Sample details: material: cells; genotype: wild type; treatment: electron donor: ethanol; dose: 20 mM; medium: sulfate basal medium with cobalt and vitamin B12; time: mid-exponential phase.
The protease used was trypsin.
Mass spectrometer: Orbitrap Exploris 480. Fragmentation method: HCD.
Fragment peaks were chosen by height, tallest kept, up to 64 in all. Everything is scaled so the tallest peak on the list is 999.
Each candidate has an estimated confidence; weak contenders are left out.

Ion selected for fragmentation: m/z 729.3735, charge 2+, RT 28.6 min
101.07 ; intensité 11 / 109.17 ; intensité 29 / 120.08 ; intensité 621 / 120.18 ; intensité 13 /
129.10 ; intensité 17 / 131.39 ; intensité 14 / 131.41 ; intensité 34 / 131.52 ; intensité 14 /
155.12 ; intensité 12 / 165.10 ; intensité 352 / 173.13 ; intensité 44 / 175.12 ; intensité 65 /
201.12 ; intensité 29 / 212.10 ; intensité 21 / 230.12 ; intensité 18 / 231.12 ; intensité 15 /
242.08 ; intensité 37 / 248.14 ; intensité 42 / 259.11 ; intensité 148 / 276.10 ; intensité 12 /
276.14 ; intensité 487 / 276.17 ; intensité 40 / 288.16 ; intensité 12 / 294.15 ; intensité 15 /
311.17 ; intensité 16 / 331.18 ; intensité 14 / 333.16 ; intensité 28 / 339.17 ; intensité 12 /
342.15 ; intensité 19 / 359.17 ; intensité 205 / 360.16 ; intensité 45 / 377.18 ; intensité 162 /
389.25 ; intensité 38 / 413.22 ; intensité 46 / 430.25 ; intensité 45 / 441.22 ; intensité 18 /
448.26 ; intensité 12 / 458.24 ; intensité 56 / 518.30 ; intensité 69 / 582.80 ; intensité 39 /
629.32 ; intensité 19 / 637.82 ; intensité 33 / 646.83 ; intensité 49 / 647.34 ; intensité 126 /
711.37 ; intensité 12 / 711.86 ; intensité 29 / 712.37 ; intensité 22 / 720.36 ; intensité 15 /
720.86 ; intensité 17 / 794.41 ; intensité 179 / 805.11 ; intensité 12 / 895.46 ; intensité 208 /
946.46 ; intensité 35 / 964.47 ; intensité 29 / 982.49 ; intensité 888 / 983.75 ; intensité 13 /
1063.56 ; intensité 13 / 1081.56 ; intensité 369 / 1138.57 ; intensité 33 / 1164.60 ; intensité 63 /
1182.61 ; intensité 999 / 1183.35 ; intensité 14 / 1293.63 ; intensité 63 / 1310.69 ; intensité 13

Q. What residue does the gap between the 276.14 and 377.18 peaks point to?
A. The spacing of 101.04 matches threonine (T), whose residue mass is 101.05.

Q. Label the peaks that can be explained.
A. {"imm. Q": 101.07, "imm. F": 120.08, "TV-28 internal": 173.13, "y1": 175.12, "TV internal": 201.12, "QT-18 internal": 212.10, "QT internal": 230.12, "a2": 248.14, "b2-17": 259.11, "b2": 276.14, "y2": 276.17, "TVS internal": 288.16, "b3-18": 359.17, "b3-17": 360.16, "b3": 377.18, "y3": 389.25, "b4-18": 458.24, "y4": 518.30, "y10-18^2": 582.80, "y11-18^2": 646.83, "y5": 647.34, "precursor-18^2": 720.36, "precursor-17^2": 720.86, "y6": 794.41, "y7": 895.46, "y8-18": 964.47, "y8": 982.49, "y9": 1081.56, "y10-18": 1164.60, "y10": 1182.61, "y11-17": 1293.63}

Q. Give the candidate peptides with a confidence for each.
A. {"FQTVSTFEEITR": 0.99}

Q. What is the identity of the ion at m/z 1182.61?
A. The ion y10 gives the peak at m/z 1182.61; it corresponds to the last 10 residues (TVSTFEEITR), charge 1+.

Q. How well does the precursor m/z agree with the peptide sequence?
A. Compared with the calculated m/z (729.3672), the error amounts to +8.7 ppm.

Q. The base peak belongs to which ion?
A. The m/z 1182.61 peak is y10, meaning the last 10 residues (TVSTFEEITR), charge 1+.